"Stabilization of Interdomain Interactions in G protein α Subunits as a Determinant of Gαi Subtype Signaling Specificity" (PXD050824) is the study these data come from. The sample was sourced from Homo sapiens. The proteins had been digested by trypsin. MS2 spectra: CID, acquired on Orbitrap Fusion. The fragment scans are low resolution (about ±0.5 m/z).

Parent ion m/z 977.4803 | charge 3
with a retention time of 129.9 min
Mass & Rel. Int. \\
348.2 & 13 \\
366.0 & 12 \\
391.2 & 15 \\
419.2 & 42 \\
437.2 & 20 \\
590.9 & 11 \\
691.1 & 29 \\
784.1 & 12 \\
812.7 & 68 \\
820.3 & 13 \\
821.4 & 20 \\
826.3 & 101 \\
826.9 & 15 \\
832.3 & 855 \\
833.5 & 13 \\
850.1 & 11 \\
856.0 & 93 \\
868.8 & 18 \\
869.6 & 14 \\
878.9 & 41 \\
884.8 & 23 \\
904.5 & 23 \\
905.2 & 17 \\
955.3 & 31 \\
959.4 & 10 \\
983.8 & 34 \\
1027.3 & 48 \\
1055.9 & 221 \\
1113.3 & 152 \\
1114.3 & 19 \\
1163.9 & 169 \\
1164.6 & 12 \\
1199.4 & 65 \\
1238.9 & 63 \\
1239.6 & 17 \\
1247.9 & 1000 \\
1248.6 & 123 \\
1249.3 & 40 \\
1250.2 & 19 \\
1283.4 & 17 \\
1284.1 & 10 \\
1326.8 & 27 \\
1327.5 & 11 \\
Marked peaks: 419.2 is b4-H2O; 437.2 is b4; 691.1 is y9++; 812.7 is y11++; 821.4 is b8; 826.3 is b17++ or y21-H2O+++; 832.3 is y21+++; 856.0 is y22+++; 884.8 is y23+++; 904.5 is y13++; 955.3 is y14++; 983.8 is y15++; 1027.3 is y16++; 1055.9 is y17++; 1113.3 is y18++; 1163.9 is y19++; 1199.4 is y20++; 1238.9 is y21-H2O++; 1247.9 is y21++; 1326.8 is y23++
Sequence: YDSAPATDGSGTALGWTVAWK(tmt)NNYR
Probability correct: 99%
Theoretical neutral mass: 2929.4198 Da
Mass error: -0.2 ppm
Matched intensity: 86%
Backbone bonds with an ion: 13 of 24
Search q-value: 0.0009
Taxon: Streptomyces avidinii
Neutral mass: 2929.419 Da